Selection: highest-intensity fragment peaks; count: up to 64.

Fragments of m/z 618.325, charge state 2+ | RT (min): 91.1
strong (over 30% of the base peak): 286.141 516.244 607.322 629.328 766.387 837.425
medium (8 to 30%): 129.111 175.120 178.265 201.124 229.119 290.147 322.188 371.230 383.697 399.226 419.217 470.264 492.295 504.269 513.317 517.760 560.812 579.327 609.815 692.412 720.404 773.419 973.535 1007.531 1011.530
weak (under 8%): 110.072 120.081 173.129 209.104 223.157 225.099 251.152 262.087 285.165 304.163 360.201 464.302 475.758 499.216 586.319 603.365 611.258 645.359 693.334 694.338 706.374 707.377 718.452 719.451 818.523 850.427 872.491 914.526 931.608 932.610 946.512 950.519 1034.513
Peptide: DLGLAHIPEDR [0.99]
Elemental formula: C53H86N16O18; Cleavages seen: 9 of 10; Protein's organism: Rhizobium etli; Measured neutral mass: 1234.635 Da; Order taken from the database: P8-E9
Peak identities:
imm. H	110.072
y1	175.120
a2	201.124
int. AH	209.104
int. HI-CO	223.157
b2	229.119
int. HI	251.152
b3	286.141
y2	290.147
b6++	304.163
int. LAH	322.188
a4	371.230
y6++	383.697
b4	399.226
y7++	419.217
b5	470.264
y8++	475.758
y4-NH3	499.216
y9++	504.269
y4	516.244
y10++	560.812
a6	579.327
b6	607.322
precursor-NH3++	609.815
y5	629.328
a7	692.412
b7	720.404
y6	766.387
y7	837.425
b9	946.512
y9	1007.531

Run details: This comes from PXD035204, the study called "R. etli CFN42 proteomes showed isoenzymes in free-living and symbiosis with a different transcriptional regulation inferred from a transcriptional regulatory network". The sample was obtained from Rhizobium etli CFN 42. Cells lysed in urea/CHAPS, reduced, alkylated with IAA, ethanol-precipitated, lysines chemically acetylated, trypsin-digested, SDC removed; nano-LC-MS/MS on Orbitrap, MaxQuant label-free identification. Recorded for this sample: strain: CFN42; material: bacteroids from root nodules; setting: symbiosis with Phaseolus vulgaris; time: 18 days post-inoculation. Peptides were generated by digestion with trypsin. Instrument: LTQ, HCD.